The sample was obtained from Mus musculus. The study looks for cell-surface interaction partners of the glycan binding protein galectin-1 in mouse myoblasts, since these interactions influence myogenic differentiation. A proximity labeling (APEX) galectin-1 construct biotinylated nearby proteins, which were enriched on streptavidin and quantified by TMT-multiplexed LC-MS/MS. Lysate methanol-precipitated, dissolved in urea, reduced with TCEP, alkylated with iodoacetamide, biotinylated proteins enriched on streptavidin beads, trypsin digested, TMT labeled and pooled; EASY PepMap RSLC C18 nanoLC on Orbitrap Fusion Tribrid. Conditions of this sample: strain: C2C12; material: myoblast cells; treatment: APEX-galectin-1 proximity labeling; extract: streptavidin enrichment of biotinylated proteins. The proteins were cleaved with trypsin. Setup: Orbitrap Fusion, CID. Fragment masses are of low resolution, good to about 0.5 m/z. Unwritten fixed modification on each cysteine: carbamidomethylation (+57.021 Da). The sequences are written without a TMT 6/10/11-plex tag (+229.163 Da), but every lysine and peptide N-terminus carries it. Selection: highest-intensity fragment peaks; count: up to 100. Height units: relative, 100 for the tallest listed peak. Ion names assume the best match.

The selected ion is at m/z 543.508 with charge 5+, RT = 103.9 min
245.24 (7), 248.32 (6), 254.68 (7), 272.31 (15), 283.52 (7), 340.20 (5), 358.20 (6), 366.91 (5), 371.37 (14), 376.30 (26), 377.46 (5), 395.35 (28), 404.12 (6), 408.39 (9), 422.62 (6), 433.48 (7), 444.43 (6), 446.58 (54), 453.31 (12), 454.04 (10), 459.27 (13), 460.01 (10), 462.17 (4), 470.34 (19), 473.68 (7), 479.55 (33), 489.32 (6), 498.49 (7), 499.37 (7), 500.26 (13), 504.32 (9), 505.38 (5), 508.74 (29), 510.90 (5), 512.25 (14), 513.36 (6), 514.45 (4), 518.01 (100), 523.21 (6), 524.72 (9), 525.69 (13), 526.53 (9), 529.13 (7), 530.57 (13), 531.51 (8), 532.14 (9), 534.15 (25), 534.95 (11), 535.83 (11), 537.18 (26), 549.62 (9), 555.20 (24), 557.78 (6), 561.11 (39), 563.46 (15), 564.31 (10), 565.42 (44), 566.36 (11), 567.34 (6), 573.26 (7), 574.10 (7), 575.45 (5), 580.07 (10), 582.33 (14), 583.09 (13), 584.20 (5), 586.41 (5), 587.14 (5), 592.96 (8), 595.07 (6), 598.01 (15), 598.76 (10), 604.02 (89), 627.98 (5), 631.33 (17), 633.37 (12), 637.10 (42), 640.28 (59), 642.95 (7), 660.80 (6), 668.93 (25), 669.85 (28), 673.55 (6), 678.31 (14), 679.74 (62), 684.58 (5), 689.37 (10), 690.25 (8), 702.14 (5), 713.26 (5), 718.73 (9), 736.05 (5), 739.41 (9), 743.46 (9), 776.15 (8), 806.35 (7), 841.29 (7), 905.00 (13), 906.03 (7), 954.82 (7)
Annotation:
  272.31 y2
  371.37 y3
  565.42 y5
  582.33 y10^2
  640.28 y11^2
  499.37 b2
  563.46 b7^2
  718.73 b10^2
  479.55 b10^3
  561.11 b12^3
  604.02 b13^3
  637.10 b14^3
  679.74 b15^3
  518.01 y9^2 or b11^3
  566.36 y5 M+1
Interpretation: LRPRPYLPNVDEEVQIGHVPR (firm)
Molecular formula: C119[13C]4H198N35[15N]O33
Theoretical neutral mass: 2712.5027 Da
Backbone bonds with an ion: 11 of 20
Protein: Fibronectin (Fn1, P11276)
Protein's organism: Mus musculus
Order taken from the database: L1-R2, P3-L7, P8-V10, G17-H18, P20-R21